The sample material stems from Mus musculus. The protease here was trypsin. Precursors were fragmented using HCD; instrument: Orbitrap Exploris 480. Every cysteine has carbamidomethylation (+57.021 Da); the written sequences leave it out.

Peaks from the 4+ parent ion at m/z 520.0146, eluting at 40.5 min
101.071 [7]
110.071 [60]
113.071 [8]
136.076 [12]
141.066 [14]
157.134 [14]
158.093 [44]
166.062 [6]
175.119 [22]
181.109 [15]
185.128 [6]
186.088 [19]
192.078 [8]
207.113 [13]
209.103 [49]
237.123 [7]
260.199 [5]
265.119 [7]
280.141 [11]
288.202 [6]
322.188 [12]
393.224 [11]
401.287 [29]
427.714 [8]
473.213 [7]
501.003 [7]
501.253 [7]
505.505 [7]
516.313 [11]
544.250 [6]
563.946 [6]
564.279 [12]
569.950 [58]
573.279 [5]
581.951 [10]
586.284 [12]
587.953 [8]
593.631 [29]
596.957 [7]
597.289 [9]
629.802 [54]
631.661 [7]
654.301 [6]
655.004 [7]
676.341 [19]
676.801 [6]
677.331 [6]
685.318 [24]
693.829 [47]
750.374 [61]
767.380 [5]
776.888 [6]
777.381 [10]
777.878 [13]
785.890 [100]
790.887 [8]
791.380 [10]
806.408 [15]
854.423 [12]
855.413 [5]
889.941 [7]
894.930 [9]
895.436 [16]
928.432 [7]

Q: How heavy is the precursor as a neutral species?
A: It is 2076.029 Da, since (m/z − 1.00728) × 4 gives that value.

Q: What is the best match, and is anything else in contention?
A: NALAHALQSSRHDCDLLR - confident, 99%

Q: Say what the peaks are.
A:
  175.12 y1
  288.20 y2
  401.29 y3
  516.31 y4
  676.34 y5
  791.38 y6
  928.43 y7
  586.28 y9^2+
  629.80 y10^2+
  693.83 y11^2+
  750.37 y12^2+
  785.89 y13^2+
  854.42 y14^2+
  569.95 y14^3+
  889.94 y15^2+
  593.63 y15^3+
  655.00 y17^3+
  186.09 b2
  895.44 b16^2+
  597.29 b16^3+
  685.32 y11-NH3^2+
  776.89 y13-H2O^2+
  777.38 y13-NH3^2+
  158.09 a2
  157.13 int(AL-CO)
  181.11 int(AH-CO)
  185.13 int(AL)
  209.10 int(AH)
  280.14 int(AHA)
  322.19 int(LAH)
  393.22 int(ALAH)
  101.07 Q immonium
  110.07 H immonium
  777.88 y13-NH3^2+ M+1

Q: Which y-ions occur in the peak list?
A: y1, y2, y3, y4, y5, y6, y7, y9, y10, y11, y12, y13, y14, y15 and y17.

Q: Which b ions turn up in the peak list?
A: b2 and b16.

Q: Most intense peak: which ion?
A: m/z 785.890: y13^2+, the last 13 residues (ALQSSRHDCDLLR), charge 2+.